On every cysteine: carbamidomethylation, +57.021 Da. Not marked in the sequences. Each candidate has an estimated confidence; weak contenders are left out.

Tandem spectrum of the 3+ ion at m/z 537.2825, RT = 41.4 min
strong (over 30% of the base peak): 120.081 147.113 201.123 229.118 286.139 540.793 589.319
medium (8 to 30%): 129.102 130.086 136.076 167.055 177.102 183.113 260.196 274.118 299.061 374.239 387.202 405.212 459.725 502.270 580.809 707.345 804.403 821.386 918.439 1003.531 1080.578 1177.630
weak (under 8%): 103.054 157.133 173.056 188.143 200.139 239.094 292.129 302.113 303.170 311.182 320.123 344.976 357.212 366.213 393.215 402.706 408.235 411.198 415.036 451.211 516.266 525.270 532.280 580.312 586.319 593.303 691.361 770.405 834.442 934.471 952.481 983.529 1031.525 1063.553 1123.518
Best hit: LDGFPPGRPSPDNLK, probability 99%
Modifications: none; Calculated monoisotopic mass: 1608.8260 Da; Cleavages seen: 10 of 14; Precursor neutral mass: 1608.826 Da; Order taken from the database: L1-D2, G7-R8, P9-S10, P11-D12
Labelled peaks: y1 147.11, y2 260.20, y3 374.24, y5 586.32, y7 770.41, y9 983.53, y10 1080.58, y10++ 540.79, y11 1177.63, y11++ 589.32, y13++ 691.36, b2 229.12, b3 286.14, y1-H2O 129.10, y1-NH3 130.09, y3-NH3 357.21, y10-NH3 1063.55, y10-NH3++ 532.28, y11-H2O++ 580.31, y11-NH3++ 580.81, a2 201.12, internal DG 173.06, internal PGR 311.18, internal DGF 320.12, internal PPGR 408.24, imm. F 120.08

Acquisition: organism=Mus musculus. The study used heparin affinity proteomics to identify heparin-binding proteins in pancreas and plasma of normal mice and mice with caerulein-induced acute pancreatitis. This dataset covers the heparin-bound fraction of plasma from normal mice and mice with acute pancreatitis. Recorded for this sample: strain: CD1; material: plasma; extract: heparin-bound fraction; health: normal pancreas. Proteins were subjected to digestion with trypsin. For these measurements the instrument was Q Exactive.